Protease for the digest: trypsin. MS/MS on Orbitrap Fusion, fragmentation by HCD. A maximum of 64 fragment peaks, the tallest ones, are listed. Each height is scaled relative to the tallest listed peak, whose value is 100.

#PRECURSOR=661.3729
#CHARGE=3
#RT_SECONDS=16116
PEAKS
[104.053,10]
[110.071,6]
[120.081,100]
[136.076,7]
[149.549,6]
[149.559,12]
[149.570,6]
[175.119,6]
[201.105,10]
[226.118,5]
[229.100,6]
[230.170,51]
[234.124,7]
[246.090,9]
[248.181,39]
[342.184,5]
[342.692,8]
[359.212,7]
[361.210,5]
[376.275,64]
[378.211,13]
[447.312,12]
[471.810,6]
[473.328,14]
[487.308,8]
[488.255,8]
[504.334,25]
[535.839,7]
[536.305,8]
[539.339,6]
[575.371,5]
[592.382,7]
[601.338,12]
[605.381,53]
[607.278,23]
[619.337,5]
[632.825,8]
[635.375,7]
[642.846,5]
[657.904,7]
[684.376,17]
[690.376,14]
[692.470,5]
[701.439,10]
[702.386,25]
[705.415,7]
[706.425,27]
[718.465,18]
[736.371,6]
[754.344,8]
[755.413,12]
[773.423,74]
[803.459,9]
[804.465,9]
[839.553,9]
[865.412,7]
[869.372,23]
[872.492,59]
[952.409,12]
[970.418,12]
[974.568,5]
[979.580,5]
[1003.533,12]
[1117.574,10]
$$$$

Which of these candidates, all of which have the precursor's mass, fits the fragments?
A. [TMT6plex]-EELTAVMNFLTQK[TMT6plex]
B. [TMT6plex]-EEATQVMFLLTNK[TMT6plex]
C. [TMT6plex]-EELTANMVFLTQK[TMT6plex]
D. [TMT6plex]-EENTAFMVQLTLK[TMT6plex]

A, i.e. [TMT6plex]-EELTAVMNFLTQK[TMT6plex]. Ion matches (b and y): 13 for A, 3 for B, 10 for C and 3 for D.

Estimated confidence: firm
Labelled peaks: 104.053 [Imm-M], 120.081 [Imm-F], 230.170 [whole tag], 246.090 [internal MN], 359.212 [b1], 376.275 [y1], 487.308 [y2-NH3], 488.255 [b2], 504.334 [y2], 601.338 [b3], 605.381 [y3], 684.376 [b4-H2O], 701.439 [y4-NH3], 702.386 [b4], 718.465 [y4], 755.413 [b5-H2O], 773.423 [b5], 872.492 [b6], 979.580 [y6], 1003.533 [b7], 1117.574 [b8]